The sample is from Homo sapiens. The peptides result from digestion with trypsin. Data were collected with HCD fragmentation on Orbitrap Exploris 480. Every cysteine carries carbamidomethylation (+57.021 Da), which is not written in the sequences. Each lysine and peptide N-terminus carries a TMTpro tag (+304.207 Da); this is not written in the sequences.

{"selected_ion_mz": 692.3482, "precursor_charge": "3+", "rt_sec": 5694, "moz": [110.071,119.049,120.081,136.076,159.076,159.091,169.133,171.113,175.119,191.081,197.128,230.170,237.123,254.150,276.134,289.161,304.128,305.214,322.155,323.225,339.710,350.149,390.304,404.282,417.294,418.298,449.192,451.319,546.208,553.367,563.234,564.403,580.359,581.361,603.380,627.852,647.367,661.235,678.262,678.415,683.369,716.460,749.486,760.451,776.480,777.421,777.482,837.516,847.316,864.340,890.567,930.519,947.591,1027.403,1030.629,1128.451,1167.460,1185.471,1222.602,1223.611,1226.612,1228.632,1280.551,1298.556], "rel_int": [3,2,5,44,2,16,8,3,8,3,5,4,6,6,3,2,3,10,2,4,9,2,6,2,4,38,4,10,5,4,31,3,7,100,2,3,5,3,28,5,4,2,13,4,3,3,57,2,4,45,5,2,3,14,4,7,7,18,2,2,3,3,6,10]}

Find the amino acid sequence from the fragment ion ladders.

Precursor m/z 692.3482, charge 3+, neutral mass 2074.023 Da.

y series (read from the C-terminus; start 19.018, water plus a proton):
y1 175.119: +156.101 = R
y2 289.161: +114.042 = N
y3 449.192: +160.031 = C(+57.02)
y4 563.234: +114.042 = N
y5 678.262: +115.028 = D
y6 864.340: +186.078 = W
y7 1027.403: +163.063 = Y
y8 1128.451: +101.048 = T
y9 1185.471: +57.020 = G
y10 1298.556: +113.085 = L/I
Remaining mass between the last y ion and MH+: 776.47 = a stretch of undetermined residues

Here is the b series, read from the N-terminus and starting from a proton (1.007):
b1 418.298: +417.291 = L/I with the terminal +304.21
b2 581.361: +163.063 = Y
b3 678.415: +97.054 = P
b4 777.482: +99.067 = V
b5 890.567: +113.085 = L/I
b6 947.591: +57.024 = G

The peptide that matches is IYPVLGTYWDNCNR, with a calculated mass of 2074.027 Da. These steps cannot tell L from I.

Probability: 0.99
Interpreted peaks:
136.076,immonium Y
159.076,int GT
159.091,immonium W
169.133,int PV-CO
171.113,int LG
175.119,y1+
197.128,int PV
289.161,y2+
305.214,whole tag
322.155,int YW-CO
350.149,int YW
390.304,a1+
418.298,b1+
449.192,y3+
546.208,y4-NH3+
553.367,a2+
563.234,y4+
581.361,b2+
661.235,y5-NH3+
678.262,y5+
678.415,b3+
749.486,a4+
777.482,b4+
847.316,y6-NH3+
864.340,y6+
890.567,b5+
947.591,b6+
1027.403,y7+
1030.629,b7-H2O+
1128.451,y8+
1167.460,y9-H2O+
1185.471,y9+
1280.551,y10-H2O+
1298.556,y10+